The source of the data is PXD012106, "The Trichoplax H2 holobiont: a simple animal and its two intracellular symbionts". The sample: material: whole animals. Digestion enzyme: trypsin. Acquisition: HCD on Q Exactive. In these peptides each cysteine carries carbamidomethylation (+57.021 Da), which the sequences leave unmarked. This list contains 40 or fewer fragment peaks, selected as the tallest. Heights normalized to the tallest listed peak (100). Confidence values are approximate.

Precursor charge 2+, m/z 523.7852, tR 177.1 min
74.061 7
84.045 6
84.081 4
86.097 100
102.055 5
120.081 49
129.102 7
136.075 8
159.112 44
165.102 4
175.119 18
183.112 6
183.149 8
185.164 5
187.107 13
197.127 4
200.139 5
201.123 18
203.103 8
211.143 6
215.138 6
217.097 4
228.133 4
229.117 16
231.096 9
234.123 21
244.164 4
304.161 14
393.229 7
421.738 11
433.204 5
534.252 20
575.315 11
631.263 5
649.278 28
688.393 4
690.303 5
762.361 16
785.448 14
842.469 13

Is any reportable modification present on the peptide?
No modifications to list.

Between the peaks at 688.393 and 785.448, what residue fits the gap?
gap=97.055; residue=proline (P); residue mass=97.053

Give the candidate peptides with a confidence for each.
#1 NFPLVVSDR (98%)

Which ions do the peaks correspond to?
L/I immonium at 86.097, F immonium at 120.081, y1 at 175.119, internal PL-CO at 183.149, internal PL at 211.143, a2 at 234.123, y7²⁺ at 393.229, y5 at 575.315, y6 at 688.393, y7 at 785.448
Looks chimeric with: SVTESGFVLDTEER [z=3] - b2 at 187.107, y2 at 304.161, y3 at 433.204, y4 at 534.252, y5 at 649.278, y6 at 762.361